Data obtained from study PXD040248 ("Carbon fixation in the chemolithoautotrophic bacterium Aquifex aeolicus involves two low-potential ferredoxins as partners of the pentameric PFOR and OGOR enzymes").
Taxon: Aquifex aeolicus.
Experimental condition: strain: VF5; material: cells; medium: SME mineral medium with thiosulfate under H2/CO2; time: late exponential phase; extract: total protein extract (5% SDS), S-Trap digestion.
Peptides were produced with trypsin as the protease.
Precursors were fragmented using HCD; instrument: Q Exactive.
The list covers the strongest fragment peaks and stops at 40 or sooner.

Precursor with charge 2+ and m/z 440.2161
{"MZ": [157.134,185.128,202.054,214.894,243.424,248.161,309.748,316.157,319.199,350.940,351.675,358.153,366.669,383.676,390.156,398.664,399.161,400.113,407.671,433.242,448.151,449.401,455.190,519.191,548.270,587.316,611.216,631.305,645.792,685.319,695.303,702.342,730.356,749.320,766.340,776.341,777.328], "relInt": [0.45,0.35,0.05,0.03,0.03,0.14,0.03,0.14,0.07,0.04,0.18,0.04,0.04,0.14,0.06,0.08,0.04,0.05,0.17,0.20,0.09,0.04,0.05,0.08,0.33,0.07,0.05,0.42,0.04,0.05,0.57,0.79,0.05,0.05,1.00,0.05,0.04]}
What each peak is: 248.161 y2, 319.199 y3, 433.242 y4, 548.270 y5, 695.303 y6, 766.340 y7, 383.676 y7^2, 185.128 b2, 631.305 y6-CH4SO, 702.342 y7-CH4SO, 749.320 y7-NH3, 351.675 y7-CH4SO^2, 157.134 a2, 448.151 int AM(ox)DN
Call: IAM(ox)DNATK (prob. 0.99)
Modified residues: oxidation on M3
Precursor mass error: +1.0 ppm
Share of listed intensity explained: 78%
Cleavages seen: 6 of 7
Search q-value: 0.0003
Organism: Aquifex aeolicus
Measured neutral mass: 878.418 Da
Specificity: one end was not made by the enzyme
Order taken from the database: T7-K8